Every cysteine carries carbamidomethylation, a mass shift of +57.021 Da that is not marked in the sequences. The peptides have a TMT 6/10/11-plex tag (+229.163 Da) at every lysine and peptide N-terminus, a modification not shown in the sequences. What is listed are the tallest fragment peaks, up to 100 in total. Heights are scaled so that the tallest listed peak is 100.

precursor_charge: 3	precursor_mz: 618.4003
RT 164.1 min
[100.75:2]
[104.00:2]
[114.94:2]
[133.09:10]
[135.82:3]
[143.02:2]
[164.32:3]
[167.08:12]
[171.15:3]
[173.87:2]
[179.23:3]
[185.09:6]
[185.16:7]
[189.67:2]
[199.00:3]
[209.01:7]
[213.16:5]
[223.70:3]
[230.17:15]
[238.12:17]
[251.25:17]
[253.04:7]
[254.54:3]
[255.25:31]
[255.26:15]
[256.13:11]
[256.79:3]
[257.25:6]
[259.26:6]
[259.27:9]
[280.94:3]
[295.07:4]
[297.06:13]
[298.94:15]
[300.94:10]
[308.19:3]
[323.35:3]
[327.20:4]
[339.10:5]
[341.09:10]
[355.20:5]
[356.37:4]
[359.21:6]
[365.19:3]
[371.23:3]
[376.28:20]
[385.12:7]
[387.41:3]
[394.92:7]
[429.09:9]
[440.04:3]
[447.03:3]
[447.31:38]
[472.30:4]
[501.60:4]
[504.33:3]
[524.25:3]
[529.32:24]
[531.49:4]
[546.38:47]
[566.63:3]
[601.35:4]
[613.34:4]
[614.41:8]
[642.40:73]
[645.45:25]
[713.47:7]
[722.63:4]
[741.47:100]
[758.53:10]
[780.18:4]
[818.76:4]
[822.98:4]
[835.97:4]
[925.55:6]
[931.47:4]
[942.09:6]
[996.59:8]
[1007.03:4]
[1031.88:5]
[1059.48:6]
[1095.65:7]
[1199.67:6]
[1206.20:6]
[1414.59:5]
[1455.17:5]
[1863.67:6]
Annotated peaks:
376.28,y1+ +K
447.31,y2+ +A
546.38,y3+ +V
645.45,y4+ +V
758.53,y5+ +L
359.21,b1+ +E
472.30,b2+ +L
529.32,b3+ +G
642.40,b4+ +L
741.47,b5+ +V
925.55,b7+ +PS
996.59,b8+ +A
1095.65,b9+ +V
614.41,a4+
713.47,a5+
167.08,internal PS-H2O
185.09,internal PS
185.16,internal LV-CO
213.16,internal LV
238.12,internal PSA-H2O
256.13,internal PSA
355.20,internal VPSA
371.23,internal SAVL
230.17,whole tag
Assignment: ELGLVPSAVLVVAK (confidence 0.99)
Calculated mass: 1852.1803 Da; Precursor error: -0.7 ppm; Share of listed intensity explained: 57%; Bond coverage: 12 of 13; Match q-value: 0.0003; Observed mass: 1852.179 Da; Residues whose order the peaks leave open: P6-S7

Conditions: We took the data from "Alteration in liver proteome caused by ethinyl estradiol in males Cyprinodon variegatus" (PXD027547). The sample under study is from Cyprinodon variegatus. Sample conditions: run type: fraction series; material: liver; sex: male; TMT mix: 5 ethinyl estradiol 100 ng/L pools and 5 solvent control (DMSO) pools; time: 7 days exposure. Proteins were cut into peptides with trypsin. Mass spectrometer: LTQ Orbitrap Elite.